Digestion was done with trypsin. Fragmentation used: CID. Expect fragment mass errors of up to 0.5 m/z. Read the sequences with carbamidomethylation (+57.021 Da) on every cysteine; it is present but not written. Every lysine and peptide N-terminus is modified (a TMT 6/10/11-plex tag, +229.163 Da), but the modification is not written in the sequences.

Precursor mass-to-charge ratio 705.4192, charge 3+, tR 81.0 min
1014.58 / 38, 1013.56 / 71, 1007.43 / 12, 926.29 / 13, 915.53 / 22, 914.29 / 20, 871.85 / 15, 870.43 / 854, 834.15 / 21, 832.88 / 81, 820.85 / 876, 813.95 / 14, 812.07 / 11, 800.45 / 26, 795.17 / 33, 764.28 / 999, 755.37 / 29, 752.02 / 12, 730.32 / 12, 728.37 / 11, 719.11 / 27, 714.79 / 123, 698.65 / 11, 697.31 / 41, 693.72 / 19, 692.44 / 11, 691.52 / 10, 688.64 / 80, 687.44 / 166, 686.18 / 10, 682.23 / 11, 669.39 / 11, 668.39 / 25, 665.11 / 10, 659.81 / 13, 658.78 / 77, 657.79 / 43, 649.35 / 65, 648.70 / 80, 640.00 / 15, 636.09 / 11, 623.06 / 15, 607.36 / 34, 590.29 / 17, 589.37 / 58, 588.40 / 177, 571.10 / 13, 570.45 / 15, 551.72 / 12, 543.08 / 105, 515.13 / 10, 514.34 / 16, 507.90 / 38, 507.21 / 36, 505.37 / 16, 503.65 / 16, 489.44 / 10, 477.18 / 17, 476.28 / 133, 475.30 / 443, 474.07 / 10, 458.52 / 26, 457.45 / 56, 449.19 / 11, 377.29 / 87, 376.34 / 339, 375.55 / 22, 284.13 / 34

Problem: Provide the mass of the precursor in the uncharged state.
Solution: Using (m/z − 1.00728) × 3, the mass is 2113.236 Da.

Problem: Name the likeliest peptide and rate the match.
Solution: AQGLEEGVAETLVLVK
Confidence: very high

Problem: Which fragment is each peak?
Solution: {"y1": 376.34, "y1 iso1": 377.29, "y2": 475.30, "y2 iso1": 476.28, "b8^2": 507.21, "b9^2 or y8-17^2": 543.08, "y3": 588.40, "y3 iso1": 589.37, "b10^2": 607.36, "b11-18^2": 648.70, "b11^2": 657.79, "y4": 687.44, "b12^2": 714.79, "b13^2": 764.28, "y5": 800.45, "b14^2": 820.85, "b15^2": 870.43, "b8": 1013.56, "b8 iso1": 1014.58}

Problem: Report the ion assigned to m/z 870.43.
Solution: The peak at m/z 870.43 is the ion b15^2, which here means the first 15 residues (AQGLEEGVAETLVLV), charge 2+.

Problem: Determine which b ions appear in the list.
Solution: b8, b10, b11, b12, b13, b14 and b15.

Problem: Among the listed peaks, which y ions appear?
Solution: y1, y2, y3, y4 and y5.

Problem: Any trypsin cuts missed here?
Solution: There are none.